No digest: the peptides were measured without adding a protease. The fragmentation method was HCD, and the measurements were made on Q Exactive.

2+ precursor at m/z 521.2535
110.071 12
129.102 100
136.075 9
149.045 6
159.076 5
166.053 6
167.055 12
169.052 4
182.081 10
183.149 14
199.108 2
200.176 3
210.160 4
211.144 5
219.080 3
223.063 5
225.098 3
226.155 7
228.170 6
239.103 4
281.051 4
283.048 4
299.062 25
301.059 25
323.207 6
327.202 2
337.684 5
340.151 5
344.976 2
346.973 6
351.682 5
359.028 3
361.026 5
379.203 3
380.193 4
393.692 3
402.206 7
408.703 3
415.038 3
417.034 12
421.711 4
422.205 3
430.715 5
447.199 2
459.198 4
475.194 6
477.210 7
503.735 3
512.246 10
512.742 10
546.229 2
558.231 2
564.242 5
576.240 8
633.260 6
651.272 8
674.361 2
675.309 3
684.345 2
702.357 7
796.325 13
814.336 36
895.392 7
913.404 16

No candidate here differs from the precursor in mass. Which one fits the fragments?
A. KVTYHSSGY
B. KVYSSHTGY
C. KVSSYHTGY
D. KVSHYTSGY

It is B, KVYSSHTGY.

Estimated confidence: very strong, 99%
Fragment ions: {"182.08": "y1 +Y", "239.10": "y2 +G", "340.15": "y3 +T", "477.21": "y4 +H", "564.24": "y5 +S", "651.27": "y6 +S", "814.34": "y7 +Y", "913.40": "y8 +V", "228.17": "b2 +KV", "702.36": "b6", "351.68": "b6++", "402.21": "b7++ +T", "430.72": "b8++ +G", "459.20": "y4-H2O", "546.23": "y5-H2O", "633.26": "y6-H2O", "796.33": "y7-H2O", "895.39": "y8-H2O", "210.16": "b2-H2O", "211.14": "b2-NH3", "684.35": "b6-H2O", "393.69": "b7-NH3++", "421.71": "b8-H2O++", "422.21": "b8-NH3++", "200.18": "a2", "674.36": "a6", "512.25": "parent-H2O++", "512.74": "parent-NH3++", "159.08": "internal-TG", "225.10": "internal-SH", "475.19": "internal-YSSH", "110.07": "H immonium", "136.08": "Y immonium"}